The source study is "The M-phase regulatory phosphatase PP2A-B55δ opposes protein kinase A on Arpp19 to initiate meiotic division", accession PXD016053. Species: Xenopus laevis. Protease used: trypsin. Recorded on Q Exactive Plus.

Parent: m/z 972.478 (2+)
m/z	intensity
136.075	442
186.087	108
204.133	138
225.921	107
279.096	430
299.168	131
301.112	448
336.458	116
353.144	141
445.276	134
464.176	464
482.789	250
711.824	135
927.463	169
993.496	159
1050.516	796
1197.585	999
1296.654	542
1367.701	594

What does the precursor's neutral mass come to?
The calculation (m/z − 1.00728) × 2 returns 1942.941 Da.

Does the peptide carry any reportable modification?
Nope.

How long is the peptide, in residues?
18 residues long.

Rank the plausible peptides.
YDGQIAVFGSGFQEQLGK
Probability: 0.99

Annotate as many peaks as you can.
136.075  immonium Y
186.087  internal GQ
204.133  y2
279.096  b2
299.168  internal GQI
301.112  internal DGQ
445.276  y4
464.176  b4
993.496  y9
1050.516  y10
1197.585  y11
1296.654  y12
1367.701  y13